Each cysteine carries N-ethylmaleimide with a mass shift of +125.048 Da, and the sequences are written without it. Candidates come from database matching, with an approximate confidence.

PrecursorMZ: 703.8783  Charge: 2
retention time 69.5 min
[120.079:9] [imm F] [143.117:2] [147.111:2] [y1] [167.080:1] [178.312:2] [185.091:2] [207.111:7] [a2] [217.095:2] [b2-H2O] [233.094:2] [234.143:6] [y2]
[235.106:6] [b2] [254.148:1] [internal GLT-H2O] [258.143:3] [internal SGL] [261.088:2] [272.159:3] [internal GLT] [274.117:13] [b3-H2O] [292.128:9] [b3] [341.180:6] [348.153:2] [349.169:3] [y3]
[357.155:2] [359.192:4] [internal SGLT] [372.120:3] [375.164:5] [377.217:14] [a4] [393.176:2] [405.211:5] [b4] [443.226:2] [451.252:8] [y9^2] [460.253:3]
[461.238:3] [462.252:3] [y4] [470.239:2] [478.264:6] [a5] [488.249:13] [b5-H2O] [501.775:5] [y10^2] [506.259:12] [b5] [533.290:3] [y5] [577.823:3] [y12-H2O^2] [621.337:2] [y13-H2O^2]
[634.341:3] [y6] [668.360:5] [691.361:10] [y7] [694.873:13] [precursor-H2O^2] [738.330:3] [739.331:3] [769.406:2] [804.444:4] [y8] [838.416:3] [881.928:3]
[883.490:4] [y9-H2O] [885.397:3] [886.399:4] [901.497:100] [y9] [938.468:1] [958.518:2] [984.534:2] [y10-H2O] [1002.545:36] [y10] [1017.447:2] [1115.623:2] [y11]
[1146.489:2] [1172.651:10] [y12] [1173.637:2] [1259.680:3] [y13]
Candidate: FSGLTPLGTALDSK
Assignment confidence: 99%
Mods: none
Observed mass: 1405.742 Da
Order taken from the database: none

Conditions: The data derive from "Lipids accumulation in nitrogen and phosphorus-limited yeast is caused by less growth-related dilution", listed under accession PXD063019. The study covers Yarrowia lipolytica and Rhodotorula toruloides. Recorded for this sample: strain: IFO0880; material: cells; method: label-free data-dependent acquisition, Orbitrap Fusion Lumos. Digestion enzyme: trypsin. Note that fragmentation was by HCD.